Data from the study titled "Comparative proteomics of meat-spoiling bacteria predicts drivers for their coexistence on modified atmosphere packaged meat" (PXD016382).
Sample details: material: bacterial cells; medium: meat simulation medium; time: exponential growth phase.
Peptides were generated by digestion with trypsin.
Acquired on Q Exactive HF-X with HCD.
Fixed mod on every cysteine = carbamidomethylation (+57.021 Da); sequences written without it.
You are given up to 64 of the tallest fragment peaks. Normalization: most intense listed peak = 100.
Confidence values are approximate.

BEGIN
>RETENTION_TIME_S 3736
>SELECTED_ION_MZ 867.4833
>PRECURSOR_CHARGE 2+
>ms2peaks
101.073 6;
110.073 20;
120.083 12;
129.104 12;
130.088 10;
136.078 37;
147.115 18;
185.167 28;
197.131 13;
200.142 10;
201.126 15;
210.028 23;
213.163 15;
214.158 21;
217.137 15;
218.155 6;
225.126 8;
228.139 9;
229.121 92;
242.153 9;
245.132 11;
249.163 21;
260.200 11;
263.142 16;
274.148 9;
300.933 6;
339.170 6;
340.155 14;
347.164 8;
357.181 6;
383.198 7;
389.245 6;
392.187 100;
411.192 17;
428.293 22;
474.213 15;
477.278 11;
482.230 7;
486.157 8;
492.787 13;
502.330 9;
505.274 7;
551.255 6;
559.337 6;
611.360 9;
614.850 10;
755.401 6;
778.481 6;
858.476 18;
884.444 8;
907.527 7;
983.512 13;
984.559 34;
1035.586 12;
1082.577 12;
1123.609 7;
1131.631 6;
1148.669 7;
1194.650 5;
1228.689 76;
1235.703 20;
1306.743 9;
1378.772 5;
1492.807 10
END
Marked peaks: 101.07 -> a1 | 129.10 -> y1-H2O | 130.09 -> y1-NH3 | 136.08 -> immonium Y | 147.12 -> y1 | 214.16 -> a2 | 225.13 -> b2-NH3 | 242.15 -> b2 | 260.20 -> y2 | 339.17 -> b3-H2O | 340.16 -> b3-NH3 | 357.18 -> b3 | 389.25 -> y3 | 411.19 -> b4-NH3 | 482.23 -> b5-NH3 | 502.33 -> y4 | 778.48 -> y6 | 858.48 -> precursor-H2O++ | 907.53 -> y7 | 1035.59 -> y8 | 1148.67 -> y9 | 1235.70 -> y10 | 1306.74 -> y11 | 1492.81 -> y13
Peptide: QLDAASLQEYLLEIK
Est. probability: 0.99
Next best: none in contention
Modified residues: none
Molecular formula: C78H128N18O26
Calculated monoisotopic mass: 1732.9247 Da
Error: +15.8 ppm
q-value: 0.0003
Protein: GntR family transcriptional regulator (CKN69_04185, A0A7Z8G5B9)
Position in protein: 246-260
Protein's organism: Carnobacterium divergens
Residues the ladder does not order: Q1-L2, Y10-L11